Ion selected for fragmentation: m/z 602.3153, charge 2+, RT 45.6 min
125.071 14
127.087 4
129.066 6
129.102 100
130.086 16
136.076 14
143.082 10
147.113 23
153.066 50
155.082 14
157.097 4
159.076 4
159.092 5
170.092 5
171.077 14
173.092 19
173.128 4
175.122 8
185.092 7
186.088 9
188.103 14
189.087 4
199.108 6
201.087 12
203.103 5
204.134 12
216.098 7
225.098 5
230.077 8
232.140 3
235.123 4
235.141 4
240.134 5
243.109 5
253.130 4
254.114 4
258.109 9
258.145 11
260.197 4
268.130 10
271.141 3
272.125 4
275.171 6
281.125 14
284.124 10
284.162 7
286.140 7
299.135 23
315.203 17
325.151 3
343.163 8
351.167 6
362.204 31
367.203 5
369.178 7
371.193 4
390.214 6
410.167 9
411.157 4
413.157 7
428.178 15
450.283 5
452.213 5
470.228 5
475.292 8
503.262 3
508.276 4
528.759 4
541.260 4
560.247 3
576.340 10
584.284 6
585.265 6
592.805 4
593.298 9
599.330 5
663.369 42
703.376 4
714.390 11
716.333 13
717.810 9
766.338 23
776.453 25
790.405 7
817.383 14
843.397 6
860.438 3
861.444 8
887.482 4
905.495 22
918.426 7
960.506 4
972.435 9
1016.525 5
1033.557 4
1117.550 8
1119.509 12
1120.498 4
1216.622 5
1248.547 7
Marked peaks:
147.113  y1 +K
275.171  y2 +Q
362.204  y3 +S
475.292  y4 +I
576.340  y5 +T
663.369  y6 +S
776.453  y7 +I
905.495  y8 +E
1033.557  y9 +Q
171.077  b2 +(+42.01)-AG
299.135  b3 +Q
428.178  b4 +E
541.260  b5 +I
129.102  y1-H2O
130.086  y1-NH3
258.145  y2-NH3
887.482  y8-H2O
1016.525  y9-NH3
508.276  y9-H2O^2
153.066  b2-H2O
281.125  b3-H2O
410.167  b4-H2O
143.082  a2
271.141  a3
371.193  int QEI
Leading candidate: (+42.01)-AGQEISTISQK [0.70]

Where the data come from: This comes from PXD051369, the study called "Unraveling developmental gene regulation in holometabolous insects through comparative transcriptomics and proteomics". Biological source: Bombyx mori. Experimental condition: material: whole animal; time: egg, freshly laid (white); stage: egg. The proteins underwent trypsin digestion. The spectra come from Orbitrap Exploris 480, and fragmentation was by HCD.